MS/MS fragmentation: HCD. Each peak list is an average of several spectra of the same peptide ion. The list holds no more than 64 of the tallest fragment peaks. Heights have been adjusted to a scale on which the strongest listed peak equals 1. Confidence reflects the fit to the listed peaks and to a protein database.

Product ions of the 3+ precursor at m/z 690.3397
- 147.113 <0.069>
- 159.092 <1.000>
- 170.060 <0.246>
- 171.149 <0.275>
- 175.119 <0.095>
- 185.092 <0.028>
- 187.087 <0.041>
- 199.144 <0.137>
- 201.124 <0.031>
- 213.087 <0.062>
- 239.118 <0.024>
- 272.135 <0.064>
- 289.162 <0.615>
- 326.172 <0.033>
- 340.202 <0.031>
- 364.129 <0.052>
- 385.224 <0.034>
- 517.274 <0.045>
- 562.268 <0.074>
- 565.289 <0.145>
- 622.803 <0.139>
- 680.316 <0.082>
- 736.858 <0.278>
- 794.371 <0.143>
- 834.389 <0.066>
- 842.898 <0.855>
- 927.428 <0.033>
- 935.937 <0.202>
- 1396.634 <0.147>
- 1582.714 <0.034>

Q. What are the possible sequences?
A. VVWPDLDDAQRQELDNR
Probability: 0.99

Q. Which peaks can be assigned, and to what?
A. 175.119 [y1], 289.162 [y2], 517.274 [y4], 565.289 [y9²⁺], 622.803 [y10²⁺], 680.316 [y11²⁺], 736.858 [y12²⁺], 794.371 [y13²⁺], 842.898 [y14²⁺], 562.268 [y14³⁺], 935.937 [y15²⁺], 199.144 [b2], 385.224 [b3], 272.135 [y2-NH3], 834.389 [y14-NH3²⁺], 927.428 [y15-NH3²⁺], 171.149 [a2], 185.092 [internal PD-CO], 213.087 [internal PD], 326.172 [internal PDL], 159.092 [Imm-W]